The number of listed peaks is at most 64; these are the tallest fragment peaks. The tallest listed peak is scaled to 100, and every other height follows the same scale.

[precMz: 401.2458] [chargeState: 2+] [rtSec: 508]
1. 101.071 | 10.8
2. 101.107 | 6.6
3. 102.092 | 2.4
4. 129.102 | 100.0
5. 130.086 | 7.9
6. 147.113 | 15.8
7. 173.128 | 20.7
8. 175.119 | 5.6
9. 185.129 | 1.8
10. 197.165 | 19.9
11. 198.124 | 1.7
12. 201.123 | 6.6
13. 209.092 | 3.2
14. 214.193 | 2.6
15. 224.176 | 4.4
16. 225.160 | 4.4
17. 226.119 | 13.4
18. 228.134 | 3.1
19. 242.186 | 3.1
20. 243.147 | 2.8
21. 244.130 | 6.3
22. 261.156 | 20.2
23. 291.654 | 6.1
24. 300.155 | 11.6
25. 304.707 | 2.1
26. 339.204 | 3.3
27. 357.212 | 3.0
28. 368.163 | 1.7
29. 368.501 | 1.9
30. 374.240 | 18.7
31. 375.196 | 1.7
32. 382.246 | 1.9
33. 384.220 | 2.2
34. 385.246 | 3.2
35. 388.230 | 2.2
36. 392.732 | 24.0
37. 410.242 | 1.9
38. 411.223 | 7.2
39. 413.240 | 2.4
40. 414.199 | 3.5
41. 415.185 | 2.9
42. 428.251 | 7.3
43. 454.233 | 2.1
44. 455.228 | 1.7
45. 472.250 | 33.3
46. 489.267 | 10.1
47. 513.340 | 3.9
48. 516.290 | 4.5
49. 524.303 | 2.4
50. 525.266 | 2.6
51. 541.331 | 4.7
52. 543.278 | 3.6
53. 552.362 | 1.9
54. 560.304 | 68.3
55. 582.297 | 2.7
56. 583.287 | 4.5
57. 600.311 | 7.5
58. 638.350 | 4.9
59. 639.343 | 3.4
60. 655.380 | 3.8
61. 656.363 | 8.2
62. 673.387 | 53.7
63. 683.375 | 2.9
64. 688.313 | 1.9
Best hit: KIADLNK (0.50) / KLADLNK (0.50)
Leucine and isoleucine cannot be told apart here.
Precursor neutral mass: 800.477 Da
Labelled peaks for the first candidate: {"a1+": 101.107, "y1-H2O+": 129.102, "y1-NH3+": 130.086, "y1+": 147.113, "int. IA": 185.129, "a2+": 214.193, "b2-H2O+": 224.176, "b2-NH3+": 225.160, "int. LN": 228.134, "b2+": 242.186, "y2-H2O+": 243.147, "y2-NH3+": 244.130, "y2+": 261.156, "int. IAD": 300.155, "y3-NH3+": 357.212, "y3+": 374.240, "parent-NH3++": 392.732, "b4-H2O+": 410.242, "b4-NH3+": 411.223, "int. IADL": 413.240, "int. ADLN": 414.199, "b4+": 428.251, "y4+": 489.267, "a5+": 513.340, "b5-NH3+": 524.303, "b5+": 541.331, "y5-NH3+": 543.278, "y5+": 560.304, "b6-NH3+": 638.350, "b6+": 655.380, "y6-NH3+": 656.363, "y6+": 673.387}

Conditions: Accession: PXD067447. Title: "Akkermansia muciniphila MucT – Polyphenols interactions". This sample is of Akkermansia muciniphila ATCC BAA-835 origin. Sample details: strain: MucT (ATCC BAA-835); material: cells; medium: basal medium; treatment: vehicle control; time: 12 h. Enzymatic digestion was performed using trypsin. Fragmentation: HCD; instrument: Orbitrap Exploris 480.